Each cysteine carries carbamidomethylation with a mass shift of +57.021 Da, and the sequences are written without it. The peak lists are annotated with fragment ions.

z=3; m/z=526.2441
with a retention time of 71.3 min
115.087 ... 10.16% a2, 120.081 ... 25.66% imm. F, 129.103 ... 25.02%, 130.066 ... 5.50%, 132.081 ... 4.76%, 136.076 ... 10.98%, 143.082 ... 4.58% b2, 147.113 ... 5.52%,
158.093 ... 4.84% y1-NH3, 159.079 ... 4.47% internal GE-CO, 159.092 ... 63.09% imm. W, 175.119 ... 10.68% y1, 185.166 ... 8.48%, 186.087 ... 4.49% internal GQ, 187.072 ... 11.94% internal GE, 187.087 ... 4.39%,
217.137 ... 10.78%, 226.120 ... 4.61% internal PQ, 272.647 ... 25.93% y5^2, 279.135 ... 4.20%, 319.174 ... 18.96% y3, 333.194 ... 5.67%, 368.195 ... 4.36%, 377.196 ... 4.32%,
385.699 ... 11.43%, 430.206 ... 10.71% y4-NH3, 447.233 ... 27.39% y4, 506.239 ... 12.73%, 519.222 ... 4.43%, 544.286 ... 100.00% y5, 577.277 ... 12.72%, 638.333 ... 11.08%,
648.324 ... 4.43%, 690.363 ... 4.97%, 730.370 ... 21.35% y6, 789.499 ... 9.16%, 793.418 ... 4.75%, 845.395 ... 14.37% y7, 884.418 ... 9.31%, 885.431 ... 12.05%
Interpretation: AAGEGQFADWPQGSR
Assignment confidence: 0.99
Modified residues: none | Chemical formula: C68H97N21O23 | Monoisotopic mass: 1575.7066 Da | Mass error: +2.4 ppm | Intensity explained: 66% | Bond coverage: 7 of 14 | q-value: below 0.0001 | Precursor neutral mass: 1575.710 Da | Residues whose order the peaks leave open: G3-A8, G13-S14

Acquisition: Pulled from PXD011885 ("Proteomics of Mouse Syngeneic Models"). Taxonomy: Mus musculus. The protease used was trypsin. MS/MS on Q Exactive, fragmentation by HCD.